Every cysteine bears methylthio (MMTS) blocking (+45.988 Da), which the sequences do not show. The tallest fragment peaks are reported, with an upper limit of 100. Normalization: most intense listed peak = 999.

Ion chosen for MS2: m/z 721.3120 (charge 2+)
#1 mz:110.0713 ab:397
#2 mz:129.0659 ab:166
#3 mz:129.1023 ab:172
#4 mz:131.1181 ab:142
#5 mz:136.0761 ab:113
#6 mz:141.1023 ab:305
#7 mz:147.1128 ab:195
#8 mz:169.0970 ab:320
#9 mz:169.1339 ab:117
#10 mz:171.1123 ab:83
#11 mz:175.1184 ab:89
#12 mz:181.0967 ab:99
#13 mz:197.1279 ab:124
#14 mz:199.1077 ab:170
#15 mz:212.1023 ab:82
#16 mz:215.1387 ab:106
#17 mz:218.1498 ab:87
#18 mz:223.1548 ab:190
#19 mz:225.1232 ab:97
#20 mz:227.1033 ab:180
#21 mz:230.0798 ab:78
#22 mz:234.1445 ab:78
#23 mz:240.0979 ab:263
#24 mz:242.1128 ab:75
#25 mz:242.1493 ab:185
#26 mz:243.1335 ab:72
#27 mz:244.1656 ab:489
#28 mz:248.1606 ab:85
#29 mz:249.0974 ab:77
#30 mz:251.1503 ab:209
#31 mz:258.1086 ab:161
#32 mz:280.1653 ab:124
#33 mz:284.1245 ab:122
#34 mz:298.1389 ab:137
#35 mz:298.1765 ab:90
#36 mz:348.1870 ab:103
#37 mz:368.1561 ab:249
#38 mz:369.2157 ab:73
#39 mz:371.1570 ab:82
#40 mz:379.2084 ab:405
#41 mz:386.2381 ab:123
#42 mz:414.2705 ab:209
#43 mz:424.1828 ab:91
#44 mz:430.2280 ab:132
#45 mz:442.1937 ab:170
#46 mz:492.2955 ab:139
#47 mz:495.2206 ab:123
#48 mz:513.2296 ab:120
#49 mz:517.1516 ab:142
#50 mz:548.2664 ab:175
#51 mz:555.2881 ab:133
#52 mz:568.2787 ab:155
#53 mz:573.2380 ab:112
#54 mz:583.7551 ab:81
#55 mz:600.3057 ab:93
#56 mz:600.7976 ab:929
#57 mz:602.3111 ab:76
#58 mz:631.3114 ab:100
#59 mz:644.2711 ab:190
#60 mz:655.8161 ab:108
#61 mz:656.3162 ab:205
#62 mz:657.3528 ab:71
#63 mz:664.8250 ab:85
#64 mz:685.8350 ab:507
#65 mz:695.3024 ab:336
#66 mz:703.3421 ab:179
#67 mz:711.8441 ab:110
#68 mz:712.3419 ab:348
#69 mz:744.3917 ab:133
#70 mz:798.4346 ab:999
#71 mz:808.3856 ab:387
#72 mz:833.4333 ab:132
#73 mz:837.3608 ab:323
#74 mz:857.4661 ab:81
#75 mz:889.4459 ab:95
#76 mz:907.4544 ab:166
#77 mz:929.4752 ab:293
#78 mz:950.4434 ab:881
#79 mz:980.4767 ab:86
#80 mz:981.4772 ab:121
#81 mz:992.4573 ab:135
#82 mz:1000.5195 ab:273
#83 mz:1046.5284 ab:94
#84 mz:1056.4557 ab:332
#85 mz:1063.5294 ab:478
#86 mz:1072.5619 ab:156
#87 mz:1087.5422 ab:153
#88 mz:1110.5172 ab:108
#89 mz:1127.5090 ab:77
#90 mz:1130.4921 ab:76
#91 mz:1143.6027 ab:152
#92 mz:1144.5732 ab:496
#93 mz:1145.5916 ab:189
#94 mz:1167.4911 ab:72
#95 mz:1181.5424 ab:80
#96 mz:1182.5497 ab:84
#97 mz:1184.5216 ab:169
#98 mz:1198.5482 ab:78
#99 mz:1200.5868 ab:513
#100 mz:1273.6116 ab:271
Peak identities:
147.1128: y1 +K
234.1445: y2 +S
348.1870: y3 +N
548.2664: y5 +AE
695.3024: y6 +M[+15.9949]
808.3856: y7 +I
907.4544: y8 +V
1056.4557: y9 +C
258.1086: b2 +EQ
129.1023: y1-18
744.3917: y7-64
889.4459: y8-18
992.4573: y9-64
1167.4911: y10-17
583.7551: y10-18^2
240.0979: b2-18
368.1561: b3-18
517.1516: b4-18
Assignment: EQQCVIM[+15.9949]AENSK (99%)
Mods: oxidation on M7; Molecular formula: C56H96N16O22S3; Calculated monoisotopic mass: 1440.6047 Da; Mass error: +3.3 ppm; Intensity explained: 17%; Bond coverage: 9 of 11; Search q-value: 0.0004; Protein match: Plasminogen (Plg, Q01177); Precursor neutral mass: 1440.609 Da
Likely also present: APEGSAMPVTDAAPK (2+), giving b2 169.0970, y2 244.1656, b3 298.1389, y4 386.2381, b5 442.1937, b6 513.2296, y6 602.3111, b7 644.2711, y8 798.4346, y9 929.4752, y11 1087.5422, b12 1127.5090, y12 1144.5732, y13 1273.6116

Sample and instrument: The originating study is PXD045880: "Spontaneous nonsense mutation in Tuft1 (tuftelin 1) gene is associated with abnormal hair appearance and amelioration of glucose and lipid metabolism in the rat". Derived from Rattus norvegicus. The sample: strain: BXH6 recombinant inbred; material: liver; genotype: Tuft1 nonsense mutant. Enzyme used for proteolysis: trypsin. Instrument used: Orbitrap Exploris 480. Fragmentation used: HCD.